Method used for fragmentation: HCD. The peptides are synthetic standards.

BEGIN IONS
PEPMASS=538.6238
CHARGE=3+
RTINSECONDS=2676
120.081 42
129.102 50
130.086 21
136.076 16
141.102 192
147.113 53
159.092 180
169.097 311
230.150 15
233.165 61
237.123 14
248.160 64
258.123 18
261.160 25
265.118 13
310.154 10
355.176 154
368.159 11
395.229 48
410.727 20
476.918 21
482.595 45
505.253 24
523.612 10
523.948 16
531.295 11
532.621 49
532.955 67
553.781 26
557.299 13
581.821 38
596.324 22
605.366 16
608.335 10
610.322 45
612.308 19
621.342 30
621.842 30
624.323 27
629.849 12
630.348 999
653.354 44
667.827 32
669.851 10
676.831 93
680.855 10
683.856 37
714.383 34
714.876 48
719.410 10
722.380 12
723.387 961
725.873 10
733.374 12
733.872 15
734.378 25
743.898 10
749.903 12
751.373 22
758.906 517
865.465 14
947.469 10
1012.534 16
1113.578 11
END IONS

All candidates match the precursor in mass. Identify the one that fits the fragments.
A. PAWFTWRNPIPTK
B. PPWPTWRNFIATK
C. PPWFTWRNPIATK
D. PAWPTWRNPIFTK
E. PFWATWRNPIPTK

PAWPTWRNPIFTK, listed as D. b and y ions matched in the spectrum: 9 for A, 5 for B, 5 for C, 17 for D and 5 for E.

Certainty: 99%
Assignments: 147.113 y1; 248.160 y2; 395.229 y3; 605.366 y5; 719.410 y6; 531.295 y8(2+); 581.821 y9(2+); 630.348 y10(2+); 723.387 y11(2+); 482.595 y11(3+); 758.906 y12(2+); 169.097 b2; 355.176 b3; 505.253 b8(2+); 553.781 b9(2+); 610.322 b10(2+); 683.856 b11(2+); 734.378 b12(2+); 129.102 y1-H2O; 130.086 y1-NH3; 230.150 y2-H2O; 621.342 y10-H2O(2+); 714.383 y11-H2O(2+); 714.876 y11-NH3(2+); 749.903 y12-H2O(2+); 725.873 b12-NH3(2+); 141.102 a2; 532.621 prec-H2O(3+); 233.165 int. IF-CO; 258.123 int. AW; 261.160 int. IF; 120.081 Imm-F; 159.092 Imm-W; 532.955 prec-H2O(3+) M+1; 621.842 y10-H2O(2+) M+1